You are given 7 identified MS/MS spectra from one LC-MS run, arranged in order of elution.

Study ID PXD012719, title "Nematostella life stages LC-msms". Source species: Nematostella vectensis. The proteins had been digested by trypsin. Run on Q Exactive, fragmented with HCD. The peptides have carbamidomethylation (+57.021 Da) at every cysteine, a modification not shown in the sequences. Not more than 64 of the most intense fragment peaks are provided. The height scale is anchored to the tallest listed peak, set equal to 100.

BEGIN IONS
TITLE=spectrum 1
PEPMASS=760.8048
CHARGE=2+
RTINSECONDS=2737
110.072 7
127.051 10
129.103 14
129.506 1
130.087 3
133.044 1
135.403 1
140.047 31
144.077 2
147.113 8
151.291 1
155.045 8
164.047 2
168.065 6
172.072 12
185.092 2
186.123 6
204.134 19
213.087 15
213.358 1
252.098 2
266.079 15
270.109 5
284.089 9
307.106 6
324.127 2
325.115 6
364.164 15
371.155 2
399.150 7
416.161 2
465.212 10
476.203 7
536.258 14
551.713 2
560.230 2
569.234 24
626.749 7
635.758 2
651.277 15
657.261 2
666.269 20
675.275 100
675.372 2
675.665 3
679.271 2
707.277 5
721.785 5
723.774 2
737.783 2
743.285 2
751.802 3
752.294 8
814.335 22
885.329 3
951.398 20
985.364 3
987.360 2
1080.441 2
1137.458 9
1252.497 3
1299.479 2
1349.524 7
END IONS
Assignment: GNPDGEHYDATCGK
Certainty: confident, 99%
Chemical formula: C61H89N19O25S; Order not fixed by the main ion series: G1-N2
Assignments: 147.11 y1; 204.13 y2; 364.16 y3; 465.21 y4; 651.28 y6; 814.34 y7; 951.40 y8; 476.20 y8²⁺; 1080.44 y9; 1137.46 y10; 569.23 y10²⁺; 1252.50 y11; 626.75 y11²⁺; 675.28 y12²⁺; 172.07 b2; 707.28 b7; 985.36 b9; 129.10 y1-H2O; 130.09 y1-NH3; 186.12 y2-H2O; 560.23 y10-H2O²⁺; 666.27 y12-H2O²⁺; 155.05 b2-NH3; 252.10 b3-NH3; 1299.48 b12-H2O; 144.08 a2; 751.80 precursor-H2O²⁺; 752.29 precursor-NH3²⁺; 185.09 internal PD-CO; 213.09 internal PD; 270.11 internal PDG; 324.13 internal GEH; 399.15 internal PDGE; 110.07 immonium H; 133.04 immonium C(cam)

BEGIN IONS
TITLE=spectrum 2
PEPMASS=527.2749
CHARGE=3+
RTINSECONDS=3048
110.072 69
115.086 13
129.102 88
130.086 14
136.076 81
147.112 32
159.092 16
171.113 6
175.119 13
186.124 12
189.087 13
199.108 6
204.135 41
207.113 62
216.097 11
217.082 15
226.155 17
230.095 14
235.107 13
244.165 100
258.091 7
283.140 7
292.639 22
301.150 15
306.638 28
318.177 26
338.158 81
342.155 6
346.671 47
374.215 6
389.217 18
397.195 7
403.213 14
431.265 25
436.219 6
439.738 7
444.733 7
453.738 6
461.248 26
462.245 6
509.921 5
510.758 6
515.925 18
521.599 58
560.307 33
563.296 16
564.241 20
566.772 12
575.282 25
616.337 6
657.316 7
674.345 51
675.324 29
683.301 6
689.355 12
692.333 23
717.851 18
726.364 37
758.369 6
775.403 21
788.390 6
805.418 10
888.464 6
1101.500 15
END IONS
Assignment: KYREDITNELNGK
Certainty: confident, 99%
Chemical formula: C67H110N20O24; Order not fixed by the main ion series: Y2-R3, E4-D5
Assignments: 147.11 y1; 204.14 y2; 318.18 y3; 431.27 y4; 560.31 y5; 674.35 y6; 775.40 y7; 888.46 y8; 566.77 y10²⁺; 726.36 y12²⁺; 692.33 b5; 346.67 b5²⁺; 805.42 b6; 403.21 b6²⁺; 453.74 b7²⁺; 510.76 b8²⁺; 575.28 b9²⁺; 129.10 y1-H2O; 130.09 y1-NH3; 186.12 y2-H2O; 301.15 y3-NH3; 657.32 y6-NH3; 758.37 y7-NH3; 717.85 y12-NH3²⁺; 338.16 b5-NH3²⁺; 788.39 b6-NH3; 444.73 b7-H2O²⁺; 521.60 precursor-NH3³⁺; 216.10 internal TN; 564.24 internal YRED; 136.08 immonium Y

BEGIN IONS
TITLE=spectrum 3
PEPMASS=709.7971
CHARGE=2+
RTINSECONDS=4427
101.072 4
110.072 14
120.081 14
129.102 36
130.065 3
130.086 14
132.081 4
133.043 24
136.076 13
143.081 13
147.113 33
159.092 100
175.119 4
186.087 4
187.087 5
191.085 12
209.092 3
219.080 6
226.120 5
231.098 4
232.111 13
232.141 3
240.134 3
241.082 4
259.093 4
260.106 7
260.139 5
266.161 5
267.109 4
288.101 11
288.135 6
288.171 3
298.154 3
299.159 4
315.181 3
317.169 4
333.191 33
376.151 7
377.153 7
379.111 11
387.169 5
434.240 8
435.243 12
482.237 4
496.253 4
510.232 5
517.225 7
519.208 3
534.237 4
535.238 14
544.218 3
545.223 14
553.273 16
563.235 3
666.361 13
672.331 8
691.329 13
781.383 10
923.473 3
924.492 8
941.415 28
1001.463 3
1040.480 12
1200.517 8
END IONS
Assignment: SMCVCDLGYTGR
Certainty: confident, 99%
Chemical formula: C56H91N17O20S3; Order not fixed by the main ion series: S1-M2
Assignments: 175.12 y1; 232.14 y2; 333.19 y3; 496.25 y4; 553.27 y5; 666.36 y6; 781.38 y7; 941.42 y8; 1040.48 y9; 1200.52 y10; 219.08 b2; 379.11 b3; 315.18 y3-H2O; 191.09 a2; 133.04 immonium C(cam); 136.08 immonium Y

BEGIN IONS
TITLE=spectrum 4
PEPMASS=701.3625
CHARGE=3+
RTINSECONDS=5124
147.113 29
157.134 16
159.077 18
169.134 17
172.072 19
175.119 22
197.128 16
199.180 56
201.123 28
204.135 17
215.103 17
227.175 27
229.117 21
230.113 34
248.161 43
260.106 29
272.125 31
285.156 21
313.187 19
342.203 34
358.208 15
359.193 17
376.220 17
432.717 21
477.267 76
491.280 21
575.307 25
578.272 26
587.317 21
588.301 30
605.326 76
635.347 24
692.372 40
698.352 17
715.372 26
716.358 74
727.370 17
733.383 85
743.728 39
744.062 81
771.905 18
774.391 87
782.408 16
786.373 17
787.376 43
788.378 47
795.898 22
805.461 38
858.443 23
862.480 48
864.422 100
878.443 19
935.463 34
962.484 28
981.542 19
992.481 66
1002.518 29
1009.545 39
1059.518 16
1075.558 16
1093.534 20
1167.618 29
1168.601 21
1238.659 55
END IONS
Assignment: AAEILHGLGFTGAMQQTQTK
Certainty: confident, 99%
Chemical formula: C91H148N26O29S; Order not fixed by the main ion series: A1-E3, I4-H6
Assignments: 147.11 y1; 248.16 y2; 376.22 y3; 477.27 y4; 605.33 y5; 733.38 y6; 864.42 y7; 432.72 y7²⁺; 935.46 y8; 992.48 y9; 1093.53 y10; 272.13 b3; 635.35 b6; 692.37 b7; 805.46 b8; 862.48 b9; 1009.55 b10; 1167.62 b12; 1238.66 b13; 358.21 y3-H2O; 359.19 y3-NH3; 587.32 y5-H2O; 588.30 y5-NH3; 715.37 y6-H2O; 716.36 y6-NH3; 575.31 b12-H2O²⁺; 159.08 internal TG; 199.18 internal IL-CO; 227.18 internal IL; 230.11 internal QT; 260.11 internal MQ

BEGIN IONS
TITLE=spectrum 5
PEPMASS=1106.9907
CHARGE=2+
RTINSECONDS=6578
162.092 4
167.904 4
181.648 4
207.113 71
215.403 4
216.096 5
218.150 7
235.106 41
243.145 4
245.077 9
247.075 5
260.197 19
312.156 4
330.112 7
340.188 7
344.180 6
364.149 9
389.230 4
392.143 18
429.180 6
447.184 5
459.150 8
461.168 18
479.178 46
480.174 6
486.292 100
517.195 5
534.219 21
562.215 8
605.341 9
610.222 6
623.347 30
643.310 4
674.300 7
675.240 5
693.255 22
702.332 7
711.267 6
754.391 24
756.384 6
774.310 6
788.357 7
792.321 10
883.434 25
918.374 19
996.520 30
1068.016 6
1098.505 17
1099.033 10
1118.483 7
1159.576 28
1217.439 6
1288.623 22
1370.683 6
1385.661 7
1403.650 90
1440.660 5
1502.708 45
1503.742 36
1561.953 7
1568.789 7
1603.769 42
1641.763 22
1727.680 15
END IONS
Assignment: SFEDMTVDEYLEMHPELK
Certainty: confident, 99%
Chemical formula: C97H145N21O34S2; Order not fixed by the main ion series: S1-F2, P15-E16, L17-K18
Assignments: 260.20 y2; 486.29 y4; 623.35 y5; 754.39 y6; 883.43 y7; 996.52 y8; 1159.58 y9; 1288.62 y10; 1403.65 y11; 702.33 y11²⁺; 1502.71 y12; 1603.77 y13; 235.11 b2; 364.15 b3; 479.18 b4; 610.22 b5; 711.27 b6; 1727.68 b14; 605.34 y5-H2O; 1385.66 y11-H2O; 461.17 b4-H2O; 693.26 b6-H2O; 792.32 b7-H2O; 207.11 a2; 245.08 internal ED; 247.08 internal DM; 340.19 internal PEL; 392.14 internal FED

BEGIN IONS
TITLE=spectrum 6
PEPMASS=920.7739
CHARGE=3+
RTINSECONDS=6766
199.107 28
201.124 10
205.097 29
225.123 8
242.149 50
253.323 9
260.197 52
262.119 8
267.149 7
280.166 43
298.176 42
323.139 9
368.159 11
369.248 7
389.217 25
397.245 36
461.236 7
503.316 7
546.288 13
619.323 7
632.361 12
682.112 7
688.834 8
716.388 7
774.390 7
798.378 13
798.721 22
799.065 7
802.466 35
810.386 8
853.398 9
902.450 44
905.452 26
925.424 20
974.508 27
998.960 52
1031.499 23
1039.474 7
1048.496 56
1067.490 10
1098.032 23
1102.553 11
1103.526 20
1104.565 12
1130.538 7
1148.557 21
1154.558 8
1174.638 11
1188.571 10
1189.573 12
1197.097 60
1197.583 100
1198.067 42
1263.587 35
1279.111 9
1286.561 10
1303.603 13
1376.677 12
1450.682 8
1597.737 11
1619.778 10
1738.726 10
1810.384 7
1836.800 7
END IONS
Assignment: GFYPTVVFTENELCEGDGIEKDIK
Certainty: confident, 99%
Chemical formula: C123H186N28O42S; Order not fixed by the main ion series: G1-F2, T9-E10, N11-E12, C14-E15, G16-D17, G18-I19, K21-D22, I23-K24
Assignments: 260.20 y2; 503.32 y4; 632.36 y5; 802.47 y7; 974.51 y9; 1263.59 y11; 1376.68 y12; 688.83 y12²⁺; 1619.78 y14; 810.39 y14²⁺; 925.42 y16²⁺; 998.96 y17²⁺; 1048.50 y18²⁺; 1098.03 y19²⁺; 1148.56 y20²⁺; 1197.10 y21²⁺; 205.10 b2; 368.16 b3; 1039.47 y18-H2O²⁺; 1188.57 y21-NH3²⁺; 280.17 internal PTV-H2O; 298.18 internal PTV; 397.25 internal PTVV; 461.24 internal YPTV

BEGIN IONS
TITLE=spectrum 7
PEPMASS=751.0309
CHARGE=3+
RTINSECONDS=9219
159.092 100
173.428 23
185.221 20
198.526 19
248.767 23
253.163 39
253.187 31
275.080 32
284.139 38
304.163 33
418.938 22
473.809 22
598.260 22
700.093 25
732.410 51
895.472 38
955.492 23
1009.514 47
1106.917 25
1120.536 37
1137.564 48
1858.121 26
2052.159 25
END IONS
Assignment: NCPWVASLWQNYMLALER
Certainty: probable, 90%
Chemical formula: C102H151N27O27S2; Order not fixed by the main ion series: N1-C2, P3-W9, M13-L16, E17-R18
Assignments: 304.16 y2; 732.41 y6; 895.47 y7; 1009.51 y8; 1137.56 y9; 275.08 b2; 1120.54 y9-NH3; 284.14 internal PW; 159.09 immonium W